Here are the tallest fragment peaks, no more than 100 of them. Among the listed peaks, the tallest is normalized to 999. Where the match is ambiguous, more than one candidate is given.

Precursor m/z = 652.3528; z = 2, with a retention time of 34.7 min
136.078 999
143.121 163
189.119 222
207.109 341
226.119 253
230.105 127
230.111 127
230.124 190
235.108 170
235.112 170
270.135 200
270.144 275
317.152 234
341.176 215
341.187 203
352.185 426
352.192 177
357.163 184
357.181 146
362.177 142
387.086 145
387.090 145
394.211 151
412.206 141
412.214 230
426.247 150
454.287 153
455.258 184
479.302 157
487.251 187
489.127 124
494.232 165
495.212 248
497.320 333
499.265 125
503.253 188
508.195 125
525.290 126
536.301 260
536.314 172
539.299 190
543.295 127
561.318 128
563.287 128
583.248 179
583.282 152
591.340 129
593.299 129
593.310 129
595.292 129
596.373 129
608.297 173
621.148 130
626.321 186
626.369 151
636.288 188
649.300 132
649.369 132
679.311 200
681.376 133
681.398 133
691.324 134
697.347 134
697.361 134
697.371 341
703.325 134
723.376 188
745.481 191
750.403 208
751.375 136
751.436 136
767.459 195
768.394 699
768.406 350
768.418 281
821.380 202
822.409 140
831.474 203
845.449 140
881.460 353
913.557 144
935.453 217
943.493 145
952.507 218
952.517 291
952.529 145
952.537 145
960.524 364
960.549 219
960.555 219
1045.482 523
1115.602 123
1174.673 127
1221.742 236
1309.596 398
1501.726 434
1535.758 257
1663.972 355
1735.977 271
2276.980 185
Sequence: INEPTAAAIAYGL
Conf.: 60%
Alternative assignments: INEPTAAALAYGL 35%
Leucine and isoleucine cannot be told apart here.
Peak assignments for the leading candidate:
y2	189.12
y3	352.19
y5	536.31
b3	357.18
b6	626.32
b7	697.35
b8	768.39
b9	881.46
b10	952.51
b11	1115.60
b6-H2O	608.30
b8-H2O	750.40
b8-NH3	751.38
b10-NH3	935.45
internal PTA	270.14
internal PTAA	341.19
internal PTAAA	412.21
Imm-Y	136.08

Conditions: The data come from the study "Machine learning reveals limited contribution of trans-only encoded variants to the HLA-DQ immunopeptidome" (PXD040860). The sample derives from Homo sapiens. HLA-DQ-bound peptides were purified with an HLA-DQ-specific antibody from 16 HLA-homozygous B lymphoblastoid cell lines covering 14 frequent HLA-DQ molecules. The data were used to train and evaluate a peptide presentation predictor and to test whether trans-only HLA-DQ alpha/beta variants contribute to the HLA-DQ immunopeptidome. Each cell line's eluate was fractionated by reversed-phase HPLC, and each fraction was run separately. Recorded for this sample: run type: fraction series; strain: IHW09043; material: HLA-homozygous B lymphoblastoid cells; medium: RPMI with 15% fetal bovine serum and sodium pyruvate; extract: HLA-DQ-bound peptides (SPVL3 antibody affinity eluate); fraction: RP-HPLC fraction 24. The peptides went into the measurement without being digested by a protease. These spectra were measured on TripleTOF 5600.